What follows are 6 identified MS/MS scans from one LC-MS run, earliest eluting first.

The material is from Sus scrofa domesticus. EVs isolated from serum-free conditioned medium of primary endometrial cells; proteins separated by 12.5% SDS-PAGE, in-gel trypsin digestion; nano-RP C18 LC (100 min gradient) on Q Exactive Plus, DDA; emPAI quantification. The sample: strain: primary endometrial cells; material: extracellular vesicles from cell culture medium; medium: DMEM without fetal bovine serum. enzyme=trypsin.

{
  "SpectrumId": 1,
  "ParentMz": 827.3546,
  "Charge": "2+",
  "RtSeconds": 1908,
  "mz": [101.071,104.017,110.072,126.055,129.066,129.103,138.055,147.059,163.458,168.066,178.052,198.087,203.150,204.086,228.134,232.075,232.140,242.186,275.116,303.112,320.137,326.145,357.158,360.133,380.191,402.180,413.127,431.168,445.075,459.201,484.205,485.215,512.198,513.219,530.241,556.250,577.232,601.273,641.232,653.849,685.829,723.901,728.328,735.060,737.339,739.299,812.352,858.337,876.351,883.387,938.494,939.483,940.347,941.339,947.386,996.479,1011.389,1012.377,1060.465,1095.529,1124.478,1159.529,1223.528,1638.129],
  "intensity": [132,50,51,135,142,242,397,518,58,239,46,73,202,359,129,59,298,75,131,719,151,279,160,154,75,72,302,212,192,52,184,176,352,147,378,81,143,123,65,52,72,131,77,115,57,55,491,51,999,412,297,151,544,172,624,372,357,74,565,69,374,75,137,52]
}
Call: AGC[+71.0371]QVIAPSDM[+15.9949]M[+15.9949]DGR
Confidence: fairly high
Fragment ions: 101.071 a(2) | 129.066 b(2) | 232.140 y(2) | 275.116 a(3) | 303.112 b(3) | 360.133 internal GC[+71.0371]Q | 402.180 internal C[+71.0371]QV | 431.168 b(4) | 459.201 internal GC[+71.0371]QV | 513.219 b(5)-17 | 530.241 b(5) | 641.232 y(5) | 876.351 y(8)-64 | 940.347 y(8) | 947.386 y(9)-64 | 1011.389 y(9) | 1060.465 y(10)-64 | 1124.478 y(10) | 1223.528 y(11)

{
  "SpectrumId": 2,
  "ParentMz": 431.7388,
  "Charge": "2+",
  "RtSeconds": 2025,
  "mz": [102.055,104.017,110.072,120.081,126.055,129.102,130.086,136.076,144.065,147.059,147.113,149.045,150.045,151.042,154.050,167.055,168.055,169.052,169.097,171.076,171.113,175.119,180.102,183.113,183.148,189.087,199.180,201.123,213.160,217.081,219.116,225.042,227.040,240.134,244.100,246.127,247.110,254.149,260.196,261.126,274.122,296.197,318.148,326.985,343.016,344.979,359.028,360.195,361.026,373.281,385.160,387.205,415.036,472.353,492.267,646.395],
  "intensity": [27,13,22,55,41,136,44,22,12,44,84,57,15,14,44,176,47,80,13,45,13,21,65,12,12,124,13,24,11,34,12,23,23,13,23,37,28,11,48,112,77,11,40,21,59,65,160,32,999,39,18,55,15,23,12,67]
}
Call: SEC[+71.0371]VLLK
Confidence: fairly high
Fragment ions: 102.055 Imm-E | 129.102 y(1)-18 | 130.086 y(1)-17 | 147.113 y(1) | 189.087 a(2) | 217.081 b(2) | 260.196 y(2) | 373.281 y(3) | 472.353 y(4) | 646.395 y(5)

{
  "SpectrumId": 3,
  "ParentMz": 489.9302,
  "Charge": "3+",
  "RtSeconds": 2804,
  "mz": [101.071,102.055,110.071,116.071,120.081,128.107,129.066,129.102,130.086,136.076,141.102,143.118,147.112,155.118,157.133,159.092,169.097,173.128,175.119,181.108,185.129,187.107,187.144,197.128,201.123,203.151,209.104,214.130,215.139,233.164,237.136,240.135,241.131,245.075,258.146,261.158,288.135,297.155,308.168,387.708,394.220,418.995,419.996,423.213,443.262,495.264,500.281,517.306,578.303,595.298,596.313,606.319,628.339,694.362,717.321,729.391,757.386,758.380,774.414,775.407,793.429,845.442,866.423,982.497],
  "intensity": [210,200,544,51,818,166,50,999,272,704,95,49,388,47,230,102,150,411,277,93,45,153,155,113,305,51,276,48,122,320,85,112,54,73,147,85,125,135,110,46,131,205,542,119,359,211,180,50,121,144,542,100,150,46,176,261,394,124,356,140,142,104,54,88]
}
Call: VTWVHAPAYPAQK
Confidence: high
Molecular formula: C70H102N18O17
Bond coverage: 7 of 12
Residues whose order the peaks leave open: V1-T2, W3-V4, P7-A8, P10-Q12
Fragment ions: 101.071 Imm-Q | 110.071 Imm-H | 129.102 y(1)-18 | 130.086 y(1)-17 | 136.076 Imm-Y | 147.112 y(1) | 159.092 Imm-W | 173.128 a(2) | 201.123 b(2) | 240.135 internal APA | 258.146 y(2)-17 | 297.155 internal PAQ | 308.168 internal VHA | 387.708 y(7)^2 | 423.213 internal WVH | 443.262 y(4) | 606.319 y(5) | 694.362 b(6) | 757.386 y(7)-17 | 774.414 y(7) | 845.442 y(8) | 982.497 y(9)

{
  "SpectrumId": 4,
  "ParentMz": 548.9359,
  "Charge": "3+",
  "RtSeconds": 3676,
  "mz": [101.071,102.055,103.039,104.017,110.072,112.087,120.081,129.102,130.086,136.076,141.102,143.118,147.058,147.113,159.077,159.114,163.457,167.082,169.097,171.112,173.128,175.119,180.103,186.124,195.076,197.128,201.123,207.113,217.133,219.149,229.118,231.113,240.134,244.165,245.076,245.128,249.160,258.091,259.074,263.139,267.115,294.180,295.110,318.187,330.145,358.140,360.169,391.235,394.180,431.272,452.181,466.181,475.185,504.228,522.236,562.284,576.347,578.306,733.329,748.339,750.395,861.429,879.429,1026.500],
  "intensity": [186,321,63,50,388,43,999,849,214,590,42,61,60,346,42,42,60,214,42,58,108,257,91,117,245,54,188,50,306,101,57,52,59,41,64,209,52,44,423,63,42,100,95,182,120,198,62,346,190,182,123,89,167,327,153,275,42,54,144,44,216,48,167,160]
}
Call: QM[+15.9949]VFPFEC[+71.0371]GKPFK
Confidence: fairly high
Fragment ions: 101.071 a(1) | 102.055 Imm-E | 120.081 Imm-F | 129.102 y(1)-18 | 130.086 y(1)-17 | 147.113 y(1) | 258.091 b(2)-18 | 259.074 b(2)-17 | 294.180 y(2) | 358.140 b(3)-17 | 360.169 internal C[+71.0371]GK | 391.235 y(3) | 394.180 internal M[+15.9949]VF | 504.228 b(4)-18 | 522.236 b(4) | 562.284 y(9)^2 | 576.347 y(5) | 733.329 internal PFEC[+71.0371]GK | 748.339 b(6)-18 | 750.395 y(6) | 861.429 y(7)-18 | 879.429 y(7) | 1026.500 y(8)

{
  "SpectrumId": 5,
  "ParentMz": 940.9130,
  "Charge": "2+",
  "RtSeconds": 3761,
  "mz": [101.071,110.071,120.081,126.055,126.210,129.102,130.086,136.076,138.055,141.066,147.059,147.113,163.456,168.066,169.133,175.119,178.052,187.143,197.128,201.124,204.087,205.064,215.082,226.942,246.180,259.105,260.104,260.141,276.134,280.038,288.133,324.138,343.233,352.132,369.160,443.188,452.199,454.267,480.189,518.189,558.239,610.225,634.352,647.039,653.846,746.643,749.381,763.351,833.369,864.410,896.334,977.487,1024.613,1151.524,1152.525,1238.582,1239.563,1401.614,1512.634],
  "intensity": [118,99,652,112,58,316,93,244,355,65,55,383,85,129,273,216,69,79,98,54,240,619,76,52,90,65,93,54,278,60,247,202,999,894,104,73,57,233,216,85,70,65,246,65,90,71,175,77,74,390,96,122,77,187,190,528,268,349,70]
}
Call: M[+15.9949]GFQYSC[+71.0371]IDDYQPVK
Confidence: fairly high
Fragment ions: 101.071 Imm-Q | 120.081 Imm-F | 129.102 y(1)-18 | 130.086 y(1)-17 | 136.076 Imm-Y | 141.066 b(2)-64 | 147.113 y(1) | 169.133 internal PV-28 | 197.128 internal PV | 205.064 b(2) | 246.180 y(2) | 276.134 internal FQ | 288.133 b(3)-64 | 324.138 a(3) | 343.233 y(3) | 352.132 b(3) | 454.267 y(4)-17 | 480.189 b(4) | 518.189 internal C[+71.0371]IDD | 634.352 y(5) | 749.381 y(6) | 864.410 y(7) | 977.487 y(8) | 1151.524 y(9) | 1152.525 y(9) M+1 | 1238.582 y(10) | 1401.614 y(11)

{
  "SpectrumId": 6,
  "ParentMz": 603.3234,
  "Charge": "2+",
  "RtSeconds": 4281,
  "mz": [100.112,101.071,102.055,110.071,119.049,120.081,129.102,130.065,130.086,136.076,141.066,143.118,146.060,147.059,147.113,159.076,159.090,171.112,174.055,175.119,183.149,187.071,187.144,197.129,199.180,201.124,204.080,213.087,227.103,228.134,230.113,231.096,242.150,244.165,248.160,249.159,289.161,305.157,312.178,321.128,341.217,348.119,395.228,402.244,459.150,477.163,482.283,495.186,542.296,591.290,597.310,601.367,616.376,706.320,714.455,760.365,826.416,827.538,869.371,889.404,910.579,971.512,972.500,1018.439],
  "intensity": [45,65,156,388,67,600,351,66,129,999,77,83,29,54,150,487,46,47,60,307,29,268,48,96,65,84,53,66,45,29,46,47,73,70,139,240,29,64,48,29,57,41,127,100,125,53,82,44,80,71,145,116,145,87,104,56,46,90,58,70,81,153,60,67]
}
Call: GC[+71.0371]M[+15.9949]LIELALR
Confidence: fairly high
Fragment ions: 102.055 Imm-E | 175.119 y(1) | 204.080 a(2) | 601.367 y(5) | 714.455 y(6) | 827.538 y(7)